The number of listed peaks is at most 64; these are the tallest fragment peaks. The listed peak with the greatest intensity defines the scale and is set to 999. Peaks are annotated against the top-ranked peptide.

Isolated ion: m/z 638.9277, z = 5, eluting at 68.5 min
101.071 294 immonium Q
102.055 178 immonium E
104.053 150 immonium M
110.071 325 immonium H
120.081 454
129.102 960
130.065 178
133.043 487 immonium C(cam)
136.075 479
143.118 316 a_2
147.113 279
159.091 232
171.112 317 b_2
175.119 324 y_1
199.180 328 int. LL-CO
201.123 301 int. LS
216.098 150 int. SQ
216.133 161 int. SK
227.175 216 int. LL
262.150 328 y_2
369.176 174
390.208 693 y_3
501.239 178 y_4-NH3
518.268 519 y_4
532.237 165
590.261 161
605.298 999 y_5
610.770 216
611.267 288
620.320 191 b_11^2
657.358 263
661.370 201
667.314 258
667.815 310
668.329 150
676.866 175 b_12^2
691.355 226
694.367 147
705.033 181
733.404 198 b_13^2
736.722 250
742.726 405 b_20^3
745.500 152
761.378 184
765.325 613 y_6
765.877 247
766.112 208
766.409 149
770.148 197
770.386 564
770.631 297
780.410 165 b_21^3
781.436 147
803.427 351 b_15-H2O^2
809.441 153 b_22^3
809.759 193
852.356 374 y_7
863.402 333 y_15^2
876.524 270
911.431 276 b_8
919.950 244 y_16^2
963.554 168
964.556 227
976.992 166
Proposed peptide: IGETLHEMLSKLLGTHLHSQLSC(+57.02)SQQSR (confidence 0.90)
Mods: carbamidomethylation on C23 | Molecular formula: C134H224N42O44S2 | Calculated monoisotopic mass: 3189.6023 Da | Matched intensity: 53% | Bonds covered: 13 of 27 | Protein match: Fibrous sheath-interacting protein 2 (FSIP2, Q5CZC0) | Position in protein: 1436-1463 | Organism: Homo sapiens | Measured neutral mass: 3189.602 Da

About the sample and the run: The biological source of the sample is Homo sapiens. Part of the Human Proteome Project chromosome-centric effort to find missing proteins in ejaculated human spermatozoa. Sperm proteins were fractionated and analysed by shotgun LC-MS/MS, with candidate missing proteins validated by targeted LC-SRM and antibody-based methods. Sample details: material: ejaculated spermatozoa. The proteins had been digested by trypsin. Fragmentation was carried out by HCD.